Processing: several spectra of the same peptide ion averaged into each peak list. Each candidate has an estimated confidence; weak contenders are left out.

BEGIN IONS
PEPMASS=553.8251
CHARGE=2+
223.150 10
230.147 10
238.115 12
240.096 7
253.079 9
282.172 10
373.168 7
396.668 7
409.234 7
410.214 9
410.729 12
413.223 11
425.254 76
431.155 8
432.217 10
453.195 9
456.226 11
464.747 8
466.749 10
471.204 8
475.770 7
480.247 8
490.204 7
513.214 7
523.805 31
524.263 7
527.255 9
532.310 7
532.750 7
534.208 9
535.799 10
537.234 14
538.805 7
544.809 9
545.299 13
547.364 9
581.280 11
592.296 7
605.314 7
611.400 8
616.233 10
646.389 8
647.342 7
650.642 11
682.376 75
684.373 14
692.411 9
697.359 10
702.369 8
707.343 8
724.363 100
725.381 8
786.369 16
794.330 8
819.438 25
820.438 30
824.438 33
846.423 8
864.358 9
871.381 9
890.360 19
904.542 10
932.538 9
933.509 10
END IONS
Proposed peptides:
* LLRPSDHLR (secure)
Formula: C48H83N17O13; Theoretical neutral mass: 1105.6356 Da; Bonds covered: 3 of 8; Order taken from the database: L1-R3, P4-D6, L8-R9
Ions assigned: 724.363 y6; 425.254 y3; 682.376 b6; 819.438 b7; 545.299 p-NH3++; 432.217 y7-NH3++; 453.195 internal SDHL; 410.214 b7++; 544.809 p-H2O++; 707.343 y6-NH3

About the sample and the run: Sample species: Zea mays. Fragmented using CID.